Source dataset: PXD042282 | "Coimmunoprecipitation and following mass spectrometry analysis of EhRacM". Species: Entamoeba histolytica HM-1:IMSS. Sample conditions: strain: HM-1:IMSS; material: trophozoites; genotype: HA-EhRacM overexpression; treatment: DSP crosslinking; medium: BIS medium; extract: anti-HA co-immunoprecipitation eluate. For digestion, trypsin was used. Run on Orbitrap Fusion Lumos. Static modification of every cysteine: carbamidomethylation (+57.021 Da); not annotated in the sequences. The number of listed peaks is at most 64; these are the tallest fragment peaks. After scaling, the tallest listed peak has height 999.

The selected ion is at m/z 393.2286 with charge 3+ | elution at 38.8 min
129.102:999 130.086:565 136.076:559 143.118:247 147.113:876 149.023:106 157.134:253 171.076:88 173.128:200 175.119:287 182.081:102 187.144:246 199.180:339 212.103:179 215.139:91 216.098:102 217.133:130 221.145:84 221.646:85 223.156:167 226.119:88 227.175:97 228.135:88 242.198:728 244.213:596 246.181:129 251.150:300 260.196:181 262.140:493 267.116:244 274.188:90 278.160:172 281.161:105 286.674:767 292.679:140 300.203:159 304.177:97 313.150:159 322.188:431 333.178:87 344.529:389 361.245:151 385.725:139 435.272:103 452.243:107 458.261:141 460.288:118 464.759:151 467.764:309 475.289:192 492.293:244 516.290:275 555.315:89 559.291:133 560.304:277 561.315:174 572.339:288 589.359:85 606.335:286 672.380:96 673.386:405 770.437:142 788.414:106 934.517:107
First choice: AIHIGNPNTIK
ID confidence: secure, 99%
Modifications: none; Elemental formula: C52H88N16O15; Explained intensity: 41%; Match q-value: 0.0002; Residues whose order the peaks leave open: A1-H3
Peak annotations:
129.102 999 y1-H2O
130.086 565 y1-NH3
136.076 559 unknown
143.118 247 unknown
147.113 876 y1
149.023 106 unknown
157.134 253 a2
171.076 88 unknown
173.128 200 unknown
175.119 287 unknown
182.081 102 unknown
187.144 246 unknown
199.180 339 unknown
212.103 179 unknown
215.139 91 unknown
216.098 102 unknown
217.133 130 unknown
221.145 84 unknown
221.646 85 unknown
223.156 167 unknown
226.119 88 unknown
227.175 97 unknown
228.135 88 unknown
242.198 728 unknown
244.213 596 unknown
246.181 129 unknown
251.150 300 unknown
260.196 181 y2
262.140 493 unknown
267.116 244 unknown
274.188 90 unknown
278.160 172 y5-NH3++
281.161 105 unknown
286.674 767 y5++
292.679 140 unknown
300.203 159 unknown
304.177 97 b3-H2O
313.150 159 int(PNT)
322.188 431 b3
333.178 87 unknown
344.529 389 unknown
361.245 151 y3
385.725 139 unknown
435.272 103 b4
452.243 107 unknown
458.261 141 y4-NH3
460.288 118 unknown
464.759 151 unknown
467.764 309 unknown
475.289 192 y4
492.293 244 b5
516.290 275 b10++
555.315 89 y5-NH3
559.291 133 unknown
560.304 277 unknown
561.315 174 unknown
572.339 288 y5
589.359 85 unknown
606.335 286 b6
672.380 96 unknown
673.386 405 unknown
770.437 142 unknown
788.414 106 unknown
934.517 107 unknown